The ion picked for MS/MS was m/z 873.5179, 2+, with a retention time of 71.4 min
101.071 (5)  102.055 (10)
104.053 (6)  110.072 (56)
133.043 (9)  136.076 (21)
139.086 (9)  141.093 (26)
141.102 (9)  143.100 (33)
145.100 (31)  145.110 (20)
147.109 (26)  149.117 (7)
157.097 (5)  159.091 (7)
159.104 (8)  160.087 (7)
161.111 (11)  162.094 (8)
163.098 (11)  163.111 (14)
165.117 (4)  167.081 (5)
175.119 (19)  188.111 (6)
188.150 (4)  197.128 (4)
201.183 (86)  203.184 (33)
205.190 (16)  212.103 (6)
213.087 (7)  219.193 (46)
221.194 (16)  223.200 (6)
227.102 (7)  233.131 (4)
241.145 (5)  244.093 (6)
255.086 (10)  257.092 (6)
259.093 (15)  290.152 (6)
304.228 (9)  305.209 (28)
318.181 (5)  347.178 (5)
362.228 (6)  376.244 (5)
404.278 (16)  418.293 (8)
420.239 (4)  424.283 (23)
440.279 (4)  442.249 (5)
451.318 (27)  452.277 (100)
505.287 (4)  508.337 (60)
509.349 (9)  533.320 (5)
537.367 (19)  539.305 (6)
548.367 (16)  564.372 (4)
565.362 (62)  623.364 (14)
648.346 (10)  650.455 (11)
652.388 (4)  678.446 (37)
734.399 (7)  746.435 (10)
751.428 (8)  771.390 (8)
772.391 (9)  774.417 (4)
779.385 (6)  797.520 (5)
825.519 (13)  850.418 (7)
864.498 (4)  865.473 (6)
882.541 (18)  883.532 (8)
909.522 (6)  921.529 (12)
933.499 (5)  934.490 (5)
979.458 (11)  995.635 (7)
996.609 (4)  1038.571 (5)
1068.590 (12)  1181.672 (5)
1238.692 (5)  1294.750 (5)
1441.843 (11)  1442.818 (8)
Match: [iTRAQ8plex]-FLLFGIQDGK[iTRAQ8plex] [0.99]
Chemical formula: C69[13C]14H132N18[15N]2O20 | Monoisotopic mass: 1745.0337 Da | Precursor error: -7.1 ppm | Bonds covered: 9 of 9 | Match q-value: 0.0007 | Protein's organism: Homo sapiens | Measured neutral mass: 1745.021 Da
Peak assignments: imm Q at 101.071; intact tag at 305.209; internal LFG at 318.181; a1 at 424.283; y1 at 451.318; b1 at 452.277; y2 at 508.337; a2 at 537.367; b2 at 565.362; y3 at 623.364; a3 at 650.455; b3 at 678.446; y4-NH3 at 734.399; y4 at 751.428; a4 at 797.520; b4 at 825.519; y5 at 864.498; b5 at 882.541; y6 at 921.529; b6 at 995.635; y7 at 1068.590; y8 at 1181.672; b8 at 1238.692; y9 at 1294.750
Looks chimeric with: [iTRAQ8plex]-VEDMAELTC[Carbamidomethyl]LNEASVLHNLR/3 at m/z 873.44, with y1 at 175.119; b2 at 533.320; y4 at 539.305; b3 at 648.346; y5 at 652.388; b4 at 779.385; y8 at 909.522; y9 at 1038.571

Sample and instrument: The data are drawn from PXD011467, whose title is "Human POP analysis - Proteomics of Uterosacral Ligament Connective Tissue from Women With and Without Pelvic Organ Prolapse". Source organism: Homo sapiens. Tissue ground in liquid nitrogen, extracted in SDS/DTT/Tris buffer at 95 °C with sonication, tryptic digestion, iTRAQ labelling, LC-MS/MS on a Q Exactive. Sample details: material: uterosacral ligament connective tissue. Protease for the digest: trypsin. Instrument of acquisition: Q Exactive.